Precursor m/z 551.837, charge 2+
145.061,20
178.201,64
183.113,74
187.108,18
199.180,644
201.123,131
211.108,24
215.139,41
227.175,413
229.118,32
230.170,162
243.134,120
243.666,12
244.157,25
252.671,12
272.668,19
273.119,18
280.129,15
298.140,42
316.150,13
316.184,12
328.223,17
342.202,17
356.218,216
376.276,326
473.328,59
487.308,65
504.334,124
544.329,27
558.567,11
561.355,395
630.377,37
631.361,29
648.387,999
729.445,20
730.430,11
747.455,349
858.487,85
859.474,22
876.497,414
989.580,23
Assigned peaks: y1 (376.276), y2 (504.334), y3 (561.355), y4 (648.387), y5 (747.455), y6 (876.497), y7 (989.580), b2 (227.175), b3 (356.218), y2-NH3 (487.308), y3-NH3 (544.329), y4-H2O (630.377), y4-NH3 (631.361), y4-NH3++ (316.184), y5-H2O (729.445), y5-NH3 (730.430), y6-H2O (858.487), y6-NH3 (859.474), a2 (199.180), a3 (328.223), internal SG (145.061), internal VS (187.108), internal EV-CO (201.123), internal EV-H2O (211.108), internal IE-CO (215.139), internal EV (229.118), internal IE (243.134), internal SGQ (273.119), internal EVS-H2O (298.140), internal EVS (316.150), internal IEV (342.202), whole tag (230.170)
Top hit: IIEVSGQK[+229.1629] (confidence 0.99)
PTMs: a TMT 6/10/11-plex tag on K8
Molecular formula: C46[13C]4H88N11[15N]O15
Bond coverage: 7 of 7
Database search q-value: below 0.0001
Protein match: Ras-related protein Rab-14 (Rab14, Q91V41)
Residues: 52-59
Protein's organism: Mus musculus
Residues the ladder does not order: none

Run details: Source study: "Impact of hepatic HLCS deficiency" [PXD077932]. Sample origin: Mus musculus. Sample conditions: run type: fraction series; material: liver; genotype: Hlcs floxed; time: 24 h fasted; tmt mix: eGFP-injected control and iCre-injected Hlcs liver knockout; fraction: 14. Digestion enzyme: trypsin. Data were collected with HCD fragmentation on Orbitrap Fusion Lumos.